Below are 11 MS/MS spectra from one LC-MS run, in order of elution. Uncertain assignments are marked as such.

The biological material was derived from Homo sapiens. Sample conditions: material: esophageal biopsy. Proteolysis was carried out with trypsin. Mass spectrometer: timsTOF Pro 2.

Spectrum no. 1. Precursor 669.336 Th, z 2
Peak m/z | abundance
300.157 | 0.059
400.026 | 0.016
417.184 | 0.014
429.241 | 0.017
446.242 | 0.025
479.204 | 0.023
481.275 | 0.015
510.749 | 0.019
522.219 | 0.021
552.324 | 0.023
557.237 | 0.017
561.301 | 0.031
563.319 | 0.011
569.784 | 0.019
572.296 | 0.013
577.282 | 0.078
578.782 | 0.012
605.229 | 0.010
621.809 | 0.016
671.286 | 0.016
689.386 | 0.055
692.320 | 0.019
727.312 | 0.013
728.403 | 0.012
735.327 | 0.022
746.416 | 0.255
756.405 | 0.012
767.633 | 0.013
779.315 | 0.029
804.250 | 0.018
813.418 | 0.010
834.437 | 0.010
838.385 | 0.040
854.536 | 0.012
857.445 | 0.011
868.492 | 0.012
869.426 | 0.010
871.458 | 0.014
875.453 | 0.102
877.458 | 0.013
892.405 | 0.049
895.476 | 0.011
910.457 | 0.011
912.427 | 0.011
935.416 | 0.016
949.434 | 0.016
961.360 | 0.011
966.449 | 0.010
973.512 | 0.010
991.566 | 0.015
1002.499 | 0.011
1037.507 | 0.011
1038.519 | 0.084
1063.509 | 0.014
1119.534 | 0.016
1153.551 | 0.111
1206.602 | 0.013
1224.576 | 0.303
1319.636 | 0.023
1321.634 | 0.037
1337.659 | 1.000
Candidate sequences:
- LADYEGKDVATR [0.99]
Modifications: none
Elemental formula: C57H92N16O21
Bonds covered: 8 of 11
Assignments: 300.157 is b3; 429.241 is y4-NH3; 510.749 is y9-H2O++; 561.301 is y5; 577.282 is y10++; 689.386 is y6; 728.403 is y7-H2O; 746.416 is y7; 857.445 is y8-H2O; 875.453 is y8; 892.405 is b8; 1038.519 is y9; 1153.551 is y10; 1224.576 is y11

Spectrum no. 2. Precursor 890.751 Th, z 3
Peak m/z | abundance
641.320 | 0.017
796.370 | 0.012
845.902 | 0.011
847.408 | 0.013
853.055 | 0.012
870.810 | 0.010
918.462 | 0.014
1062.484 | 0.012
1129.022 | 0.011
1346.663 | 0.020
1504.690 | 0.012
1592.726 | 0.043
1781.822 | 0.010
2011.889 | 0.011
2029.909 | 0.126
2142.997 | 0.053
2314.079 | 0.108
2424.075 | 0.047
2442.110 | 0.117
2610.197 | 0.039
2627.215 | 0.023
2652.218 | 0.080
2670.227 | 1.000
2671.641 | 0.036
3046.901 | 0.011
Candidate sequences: unknown

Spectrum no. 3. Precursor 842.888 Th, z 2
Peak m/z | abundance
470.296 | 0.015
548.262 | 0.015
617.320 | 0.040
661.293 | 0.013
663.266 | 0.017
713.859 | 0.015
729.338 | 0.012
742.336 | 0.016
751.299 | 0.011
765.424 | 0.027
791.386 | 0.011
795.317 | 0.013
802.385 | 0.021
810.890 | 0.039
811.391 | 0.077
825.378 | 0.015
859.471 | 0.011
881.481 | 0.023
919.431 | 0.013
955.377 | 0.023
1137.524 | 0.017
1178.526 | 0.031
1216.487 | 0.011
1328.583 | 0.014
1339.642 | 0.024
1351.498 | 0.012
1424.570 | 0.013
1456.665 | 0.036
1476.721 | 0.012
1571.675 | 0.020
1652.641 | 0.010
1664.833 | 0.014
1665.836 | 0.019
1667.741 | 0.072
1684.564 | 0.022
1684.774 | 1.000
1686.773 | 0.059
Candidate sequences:
- IDKLM[+15.9949]IEM[+31.9898]DGTENK [0.40]
Assignments: 470.296 is b4; 548.262 is y5; 810.890 is prec-CH4SO++; 859.471 is b7; 955.377 is y8; 1137.524 is b9; 1328.583 is y11; 1456.665 is y12; 1571.675 is y13; 1684.774 is prec

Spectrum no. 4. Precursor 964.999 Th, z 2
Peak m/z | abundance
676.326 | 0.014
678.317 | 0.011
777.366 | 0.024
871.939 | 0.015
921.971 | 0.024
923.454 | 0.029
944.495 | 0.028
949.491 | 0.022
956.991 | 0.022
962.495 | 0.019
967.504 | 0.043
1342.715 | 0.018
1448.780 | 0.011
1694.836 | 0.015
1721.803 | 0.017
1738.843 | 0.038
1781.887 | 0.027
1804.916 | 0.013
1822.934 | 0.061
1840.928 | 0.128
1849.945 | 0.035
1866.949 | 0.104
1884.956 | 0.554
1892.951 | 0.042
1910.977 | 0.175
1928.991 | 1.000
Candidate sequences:
- AAYLQETGKPLDETLKK and an aluminium ion in place of three protons (+23.958 Da), position not fixed by the fragments [0.40]
Assignments: 676.326 is b6; 777.366 is b7; 944.495 is b9-H2O; 949.491 is y8-H2O; 962.495 is b9; 967.504 is y8; 1840.928 is y16-NH3; 1928.991 is prec

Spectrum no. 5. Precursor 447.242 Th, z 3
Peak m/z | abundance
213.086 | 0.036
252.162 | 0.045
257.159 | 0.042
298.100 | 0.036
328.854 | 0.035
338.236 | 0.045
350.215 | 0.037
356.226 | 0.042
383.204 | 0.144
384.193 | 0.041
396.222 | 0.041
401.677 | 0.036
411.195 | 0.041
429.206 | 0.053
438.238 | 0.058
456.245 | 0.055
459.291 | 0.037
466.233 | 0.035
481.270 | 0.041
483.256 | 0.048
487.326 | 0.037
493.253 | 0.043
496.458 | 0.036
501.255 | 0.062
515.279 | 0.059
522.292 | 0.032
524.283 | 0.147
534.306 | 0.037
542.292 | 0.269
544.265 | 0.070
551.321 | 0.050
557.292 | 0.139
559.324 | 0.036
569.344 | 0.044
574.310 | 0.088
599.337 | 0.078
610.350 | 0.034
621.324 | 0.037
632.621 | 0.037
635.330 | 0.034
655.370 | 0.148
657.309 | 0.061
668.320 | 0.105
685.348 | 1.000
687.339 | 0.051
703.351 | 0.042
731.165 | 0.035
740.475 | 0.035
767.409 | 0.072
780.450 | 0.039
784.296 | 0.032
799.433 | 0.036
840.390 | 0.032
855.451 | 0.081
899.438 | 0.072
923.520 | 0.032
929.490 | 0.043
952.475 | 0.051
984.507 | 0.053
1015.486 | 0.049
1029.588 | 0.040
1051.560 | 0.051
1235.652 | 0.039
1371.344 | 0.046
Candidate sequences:
- NKLEGLE[-18.0106]DALQK [0.85]
- NKLEGLED[-18.0106]ALQK [0.05]
These differ only in where the modification sits.
Modifications: dehydration on E7
Elemental formula: C58H98N16O20
Bonds covered: 7 of 11
Assignments under the best match: 257.159 is y2-H2O; 298.100 is int E[-18.0106]DA; 356.226 is b3; 459.291 is y4; 524.283 is b5-H2O; 542.292 is b5; 557.292 is y5-NH3; 574.310 is y5; 655.370 is b6; 668.320 is y6-NH3; 685.348 is y6; 855.451 is y8; 952.475 is b9; 984.507 is y9

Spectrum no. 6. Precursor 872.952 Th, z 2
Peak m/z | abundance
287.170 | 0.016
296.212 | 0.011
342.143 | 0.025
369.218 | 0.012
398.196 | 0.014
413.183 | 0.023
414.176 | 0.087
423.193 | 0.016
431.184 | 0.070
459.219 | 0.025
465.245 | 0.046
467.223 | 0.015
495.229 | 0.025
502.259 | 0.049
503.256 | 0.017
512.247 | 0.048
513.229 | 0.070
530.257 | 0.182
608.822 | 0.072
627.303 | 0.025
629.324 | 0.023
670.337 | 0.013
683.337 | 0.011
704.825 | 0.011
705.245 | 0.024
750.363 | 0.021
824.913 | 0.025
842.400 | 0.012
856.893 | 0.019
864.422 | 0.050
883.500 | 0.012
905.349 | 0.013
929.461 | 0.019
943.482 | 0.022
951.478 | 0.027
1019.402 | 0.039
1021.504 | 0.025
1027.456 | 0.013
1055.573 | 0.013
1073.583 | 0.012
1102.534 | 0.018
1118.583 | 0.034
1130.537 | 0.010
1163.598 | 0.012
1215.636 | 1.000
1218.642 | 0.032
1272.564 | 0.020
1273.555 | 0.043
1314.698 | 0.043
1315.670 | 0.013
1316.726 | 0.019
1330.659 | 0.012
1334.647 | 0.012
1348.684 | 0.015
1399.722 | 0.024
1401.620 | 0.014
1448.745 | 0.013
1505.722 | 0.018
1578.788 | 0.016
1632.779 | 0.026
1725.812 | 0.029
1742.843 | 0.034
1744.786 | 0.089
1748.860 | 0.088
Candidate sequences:
- ASNSAVPPATVEAFVER [0.35]
Assignments: 342.143 is b4-H2O; 413.183 is b5-H2O; 431.184 is b5; 502.259 is y9-H2O++; 512.247 is b6-H2O; 513.229 is b6-NH3; 530.257 is b6; 627.303 is b7; 864.422 is prec-NH3++; 1118.583 is y10; 1215.636 is y11; 1314.698 is y12

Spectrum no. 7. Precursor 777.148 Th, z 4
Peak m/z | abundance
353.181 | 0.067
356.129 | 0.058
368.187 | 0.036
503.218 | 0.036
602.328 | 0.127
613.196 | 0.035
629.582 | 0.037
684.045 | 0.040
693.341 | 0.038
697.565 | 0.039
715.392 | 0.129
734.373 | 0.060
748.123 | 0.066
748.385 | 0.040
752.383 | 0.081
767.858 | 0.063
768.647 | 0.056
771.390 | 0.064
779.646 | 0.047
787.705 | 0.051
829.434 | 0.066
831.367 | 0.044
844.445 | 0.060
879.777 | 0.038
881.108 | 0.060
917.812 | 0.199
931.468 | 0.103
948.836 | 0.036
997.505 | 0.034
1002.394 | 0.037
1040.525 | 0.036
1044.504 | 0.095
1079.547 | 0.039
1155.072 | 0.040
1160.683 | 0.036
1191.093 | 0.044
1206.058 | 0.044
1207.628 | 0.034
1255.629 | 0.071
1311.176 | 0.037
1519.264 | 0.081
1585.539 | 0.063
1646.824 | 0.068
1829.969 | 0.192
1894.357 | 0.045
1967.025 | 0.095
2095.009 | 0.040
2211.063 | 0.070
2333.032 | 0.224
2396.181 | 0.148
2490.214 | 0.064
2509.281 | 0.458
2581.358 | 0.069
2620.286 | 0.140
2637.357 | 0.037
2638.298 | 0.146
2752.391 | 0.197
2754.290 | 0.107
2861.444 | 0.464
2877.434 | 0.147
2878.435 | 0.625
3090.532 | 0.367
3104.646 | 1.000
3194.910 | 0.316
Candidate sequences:
- VQQLQISVDQHGDNLKNTK[+27.9949]SEIAELNR [0.20]
- VQQLQISVDQHGDNLK[+27.9949]NTKSEIAELNR [0.15]
These differ only in where the modification sits.
Assignments under the best match: 602.328 is y5; 752.383 is y26++++; 829.434 is y14++; 844.445 is y7; 879.777 is y23+++; 931.468 is y8; 1079.547 is b19-NH3++; 1155.072 is y20++; 1829.969 is y16; 1967.025 is y17; 2396.181 is y21; 2509.281 is y22; 2620.286 is y23-NH3; 2637.357 is y23; 2861.444 is y25-NH3; 2878.435 is y25

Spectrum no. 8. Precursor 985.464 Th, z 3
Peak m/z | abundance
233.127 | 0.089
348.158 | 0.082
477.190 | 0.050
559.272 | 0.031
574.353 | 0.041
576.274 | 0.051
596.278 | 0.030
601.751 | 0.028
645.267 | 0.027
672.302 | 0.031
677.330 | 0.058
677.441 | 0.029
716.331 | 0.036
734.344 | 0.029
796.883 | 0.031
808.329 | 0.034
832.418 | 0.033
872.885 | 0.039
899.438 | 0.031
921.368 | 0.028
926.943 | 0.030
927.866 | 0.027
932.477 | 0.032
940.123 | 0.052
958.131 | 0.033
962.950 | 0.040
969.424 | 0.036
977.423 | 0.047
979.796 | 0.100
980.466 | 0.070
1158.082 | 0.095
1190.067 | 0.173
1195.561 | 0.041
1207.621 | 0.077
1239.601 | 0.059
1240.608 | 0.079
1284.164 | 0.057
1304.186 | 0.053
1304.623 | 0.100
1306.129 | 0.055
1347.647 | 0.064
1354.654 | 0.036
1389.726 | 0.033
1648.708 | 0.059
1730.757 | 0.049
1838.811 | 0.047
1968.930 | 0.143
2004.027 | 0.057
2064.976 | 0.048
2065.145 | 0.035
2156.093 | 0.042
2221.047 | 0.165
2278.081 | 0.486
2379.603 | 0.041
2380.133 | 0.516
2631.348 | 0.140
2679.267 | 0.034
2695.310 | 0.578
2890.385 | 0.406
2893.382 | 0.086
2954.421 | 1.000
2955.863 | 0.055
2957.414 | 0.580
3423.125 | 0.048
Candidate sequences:
- M[+15.9949]ISEVTGGVSDTISYRDFVNM[+31.9898]MLGKR [0.15]
- M[+15.9949]ISEVTGGVSDTISYRDFVNMM[+31.9898]LGKR [0.10]
These differ only in where the modification sits.
Assignments under the best match: 348.158 is b3; 576.274 is b5; 677.330 is b6; 716.331 is b7-H2O; 734.344 is b7; 979.796 is prec-NH3+++; 980.466 is y16-H2O++; 1190.067 is y21++; 1239.601 is y22++; 1347.647 is y24++; 2064.976 is y17; 2221.047 is y19; 2278.081 is y20

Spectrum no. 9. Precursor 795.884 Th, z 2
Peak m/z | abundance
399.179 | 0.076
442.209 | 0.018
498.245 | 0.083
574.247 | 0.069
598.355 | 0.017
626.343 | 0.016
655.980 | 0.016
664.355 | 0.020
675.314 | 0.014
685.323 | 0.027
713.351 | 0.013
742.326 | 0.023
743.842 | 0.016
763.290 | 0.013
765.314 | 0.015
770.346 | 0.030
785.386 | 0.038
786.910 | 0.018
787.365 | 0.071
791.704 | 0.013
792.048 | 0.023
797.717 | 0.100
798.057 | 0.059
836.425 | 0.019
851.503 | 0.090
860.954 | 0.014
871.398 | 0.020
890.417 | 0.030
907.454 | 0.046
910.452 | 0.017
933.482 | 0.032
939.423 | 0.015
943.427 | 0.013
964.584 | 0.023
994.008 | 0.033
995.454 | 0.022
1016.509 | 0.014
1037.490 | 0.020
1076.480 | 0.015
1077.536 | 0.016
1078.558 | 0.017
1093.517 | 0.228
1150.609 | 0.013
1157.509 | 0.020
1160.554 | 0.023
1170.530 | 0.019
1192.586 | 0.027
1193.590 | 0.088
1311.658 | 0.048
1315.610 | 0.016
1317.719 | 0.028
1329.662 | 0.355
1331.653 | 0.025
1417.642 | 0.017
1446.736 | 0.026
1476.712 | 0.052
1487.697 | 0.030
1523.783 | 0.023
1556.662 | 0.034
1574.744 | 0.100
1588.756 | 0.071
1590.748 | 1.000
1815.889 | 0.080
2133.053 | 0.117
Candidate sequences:
- NFHVWNEGWFVR [0.99]
Modifications: none
Elemental formula: C77H99N21O17
Bonds covered: 5 of 11
Assignments: 399.179 is b3; 498.245 is b4; 664.355 is y5; 787.365 is prec-NH3++; 890.417 is y7-NH3; 1076.480 is y8-NH3; 1093.517 is y8; 1192.586 is y9; 1329.662 is y10; 1476.712 is y11; 1590.748 is prec

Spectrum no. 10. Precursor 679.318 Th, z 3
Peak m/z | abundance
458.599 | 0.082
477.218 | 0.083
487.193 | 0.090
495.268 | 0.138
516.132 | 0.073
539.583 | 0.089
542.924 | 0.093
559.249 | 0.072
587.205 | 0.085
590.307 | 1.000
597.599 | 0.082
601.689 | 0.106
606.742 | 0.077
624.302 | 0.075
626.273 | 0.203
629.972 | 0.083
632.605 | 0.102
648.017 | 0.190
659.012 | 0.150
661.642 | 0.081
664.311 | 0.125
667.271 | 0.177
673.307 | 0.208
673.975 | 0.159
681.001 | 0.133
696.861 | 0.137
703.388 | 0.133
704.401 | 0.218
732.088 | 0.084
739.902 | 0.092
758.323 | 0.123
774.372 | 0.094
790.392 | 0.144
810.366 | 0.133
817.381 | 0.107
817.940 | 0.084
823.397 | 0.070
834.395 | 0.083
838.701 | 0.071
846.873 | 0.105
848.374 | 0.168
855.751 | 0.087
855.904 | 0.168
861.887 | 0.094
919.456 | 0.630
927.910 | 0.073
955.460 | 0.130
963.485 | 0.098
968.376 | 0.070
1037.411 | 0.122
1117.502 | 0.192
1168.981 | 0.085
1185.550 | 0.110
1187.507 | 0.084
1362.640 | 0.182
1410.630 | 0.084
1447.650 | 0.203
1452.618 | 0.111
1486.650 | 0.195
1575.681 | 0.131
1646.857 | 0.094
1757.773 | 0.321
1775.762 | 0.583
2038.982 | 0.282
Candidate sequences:
- FLESQM[+15.9949]VIEESILQSDK with an aluminium ion in place of three protons (+23.958 Da) (unlocalised) [0.40]
Assignments: 477.218 is y4; 590.307 is y5; 673.307 is prec-H2O+++; 703.388 is y6; 919.456 is y8; 1185.550 is y10; 1757.773 is b15-NH3; 1775.762 is y15

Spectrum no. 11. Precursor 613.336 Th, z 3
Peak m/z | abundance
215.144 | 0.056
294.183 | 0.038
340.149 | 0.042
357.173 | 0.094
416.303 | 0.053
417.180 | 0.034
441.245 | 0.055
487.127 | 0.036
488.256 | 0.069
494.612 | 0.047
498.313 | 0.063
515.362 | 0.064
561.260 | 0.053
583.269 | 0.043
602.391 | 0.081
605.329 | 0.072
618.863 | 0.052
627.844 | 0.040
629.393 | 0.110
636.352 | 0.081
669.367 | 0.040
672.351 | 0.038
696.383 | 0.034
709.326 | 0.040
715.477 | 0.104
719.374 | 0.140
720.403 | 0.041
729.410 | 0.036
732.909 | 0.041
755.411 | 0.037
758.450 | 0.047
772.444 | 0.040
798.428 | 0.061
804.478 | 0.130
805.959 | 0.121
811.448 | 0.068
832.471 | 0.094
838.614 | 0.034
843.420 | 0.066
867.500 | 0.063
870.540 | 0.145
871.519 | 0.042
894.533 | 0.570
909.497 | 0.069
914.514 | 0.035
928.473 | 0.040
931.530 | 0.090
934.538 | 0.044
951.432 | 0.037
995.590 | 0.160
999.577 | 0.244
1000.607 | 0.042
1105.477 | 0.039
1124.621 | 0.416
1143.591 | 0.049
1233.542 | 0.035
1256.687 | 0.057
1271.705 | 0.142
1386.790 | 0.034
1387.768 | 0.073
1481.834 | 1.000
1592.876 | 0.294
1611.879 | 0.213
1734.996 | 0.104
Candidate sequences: no reliable match